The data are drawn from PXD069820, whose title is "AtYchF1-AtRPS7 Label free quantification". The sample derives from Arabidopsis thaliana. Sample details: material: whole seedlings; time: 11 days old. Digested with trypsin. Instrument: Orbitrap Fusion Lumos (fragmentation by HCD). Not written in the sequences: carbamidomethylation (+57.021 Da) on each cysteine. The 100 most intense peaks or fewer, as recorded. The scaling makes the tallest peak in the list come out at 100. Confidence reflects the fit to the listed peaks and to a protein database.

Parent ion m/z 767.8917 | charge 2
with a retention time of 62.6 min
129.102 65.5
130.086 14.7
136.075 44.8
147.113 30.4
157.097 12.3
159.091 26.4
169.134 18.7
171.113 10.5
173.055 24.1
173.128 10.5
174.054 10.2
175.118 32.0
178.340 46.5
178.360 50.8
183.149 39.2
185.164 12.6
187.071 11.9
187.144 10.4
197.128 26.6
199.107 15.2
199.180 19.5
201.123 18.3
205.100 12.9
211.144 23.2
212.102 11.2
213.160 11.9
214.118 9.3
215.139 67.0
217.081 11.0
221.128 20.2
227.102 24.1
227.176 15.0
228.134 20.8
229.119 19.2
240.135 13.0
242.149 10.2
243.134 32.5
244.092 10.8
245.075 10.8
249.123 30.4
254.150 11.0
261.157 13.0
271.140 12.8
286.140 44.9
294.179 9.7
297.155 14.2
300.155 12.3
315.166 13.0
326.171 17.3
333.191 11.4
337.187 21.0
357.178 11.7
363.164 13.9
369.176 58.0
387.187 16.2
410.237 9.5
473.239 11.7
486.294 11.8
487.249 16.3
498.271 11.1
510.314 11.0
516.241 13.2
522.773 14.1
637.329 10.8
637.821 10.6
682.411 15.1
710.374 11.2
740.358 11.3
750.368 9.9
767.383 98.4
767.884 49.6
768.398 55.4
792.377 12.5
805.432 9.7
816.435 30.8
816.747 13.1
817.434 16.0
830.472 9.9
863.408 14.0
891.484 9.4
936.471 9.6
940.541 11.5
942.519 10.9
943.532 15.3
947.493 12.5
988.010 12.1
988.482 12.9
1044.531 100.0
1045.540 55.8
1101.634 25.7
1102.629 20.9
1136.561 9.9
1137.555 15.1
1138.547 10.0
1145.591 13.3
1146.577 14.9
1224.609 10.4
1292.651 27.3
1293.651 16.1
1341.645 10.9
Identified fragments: 175.118 y1+ +R; 816.435 y6+; 947.493 y7+ +M; 1044.531 y8+ +P; 522.773 y8++; 1145.591 y9+ +T; 1292.651 y10+ +F; 243.134 b2+ +EI; 637.821 y10-H2O++; 473.239 b4-H2O+; 215.139 a2+; 136.075 imm Y; 817.434 y6+ M+1; 1045.540 y8+ M+1; 1293.651 y10+ M+1
Candidate: EIFTPMYFFLAR
Match probability: 0.99
Precursor error: -0.1 ppm | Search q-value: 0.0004 | Order not shown by the fragments: E1-I2, Y7-A11